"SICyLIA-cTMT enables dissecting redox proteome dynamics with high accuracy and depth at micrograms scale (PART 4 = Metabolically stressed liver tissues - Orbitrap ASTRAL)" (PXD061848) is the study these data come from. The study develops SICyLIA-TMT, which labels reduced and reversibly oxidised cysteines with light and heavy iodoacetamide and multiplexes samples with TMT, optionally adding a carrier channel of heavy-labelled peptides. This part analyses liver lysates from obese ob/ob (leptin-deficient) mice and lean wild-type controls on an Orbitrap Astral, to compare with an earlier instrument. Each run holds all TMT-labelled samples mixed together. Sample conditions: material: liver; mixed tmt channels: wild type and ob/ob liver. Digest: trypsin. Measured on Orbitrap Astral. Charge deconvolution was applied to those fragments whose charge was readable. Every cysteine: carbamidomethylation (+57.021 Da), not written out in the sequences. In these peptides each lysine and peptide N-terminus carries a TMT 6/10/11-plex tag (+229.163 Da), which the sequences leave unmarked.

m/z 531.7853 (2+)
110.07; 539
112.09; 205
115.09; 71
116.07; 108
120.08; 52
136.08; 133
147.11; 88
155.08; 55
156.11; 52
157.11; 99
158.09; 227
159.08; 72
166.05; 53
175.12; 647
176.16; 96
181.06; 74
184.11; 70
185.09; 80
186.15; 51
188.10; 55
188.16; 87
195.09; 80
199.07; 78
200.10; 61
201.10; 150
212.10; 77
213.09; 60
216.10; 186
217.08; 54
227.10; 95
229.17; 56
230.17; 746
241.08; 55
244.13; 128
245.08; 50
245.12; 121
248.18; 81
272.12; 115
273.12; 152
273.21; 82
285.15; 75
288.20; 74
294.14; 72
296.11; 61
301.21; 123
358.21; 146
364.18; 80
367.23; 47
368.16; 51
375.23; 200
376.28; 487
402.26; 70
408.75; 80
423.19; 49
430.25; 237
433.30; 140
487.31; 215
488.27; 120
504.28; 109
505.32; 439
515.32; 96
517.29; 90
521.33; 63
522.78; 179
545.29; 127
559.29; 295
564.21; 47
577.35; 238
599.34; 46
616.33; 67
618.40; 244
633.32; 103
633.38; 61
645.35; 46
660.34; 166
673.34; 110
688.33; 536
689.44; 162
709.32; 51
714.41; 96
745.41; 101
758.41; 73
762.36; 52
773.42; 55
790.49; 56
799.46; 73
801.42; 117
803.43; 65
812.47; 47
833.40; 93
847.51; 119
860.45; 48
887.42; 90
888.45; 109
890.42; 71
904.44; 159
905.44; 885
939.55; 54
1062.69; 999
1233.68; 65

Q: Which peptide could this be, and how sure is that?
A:
#1 AEEELSR, firm

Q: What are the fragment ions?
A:
* 112.09 = imm. R-NH3
* 157.11 = y1-H2O
* 158.09 = y1-NH3
* 175.12 = y1
* 230.17 = intact tag
* 244.13 = y4-NH3 2+
* 245.12 = y2-NH3
* 273.21 = a1
* 301.21 = b1
* 358.21 = y3-NH3
* 375.23 = y3
* 402.26 = a2
* 430.25 = b2
* 504.28 = y4
* 522.78 = precursor-H2O 2+
* 559.29 = b3
* 633.32 = y5
* 660.34 = a4
* 688.33 = b4
* 762.36 = y6
* 773.42 = a5
* 801.42 = b5
* 860.45 = a6
* 888.45 = b6

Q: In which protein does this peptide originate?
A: Desmoplakin (Dsp, E9Q557), residues 1585 to 1591.

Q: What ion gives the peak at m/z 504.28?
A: That peak, m/z 504.28, is y4: the last 4 residues (ELSR), charge 1+.

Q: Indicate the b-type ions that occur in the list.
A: b1, b2, b3, b4, b5 and b6.

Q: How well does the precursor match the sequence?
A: The error is +0.4 ppm relative to the theoretical m/z of 531.7851.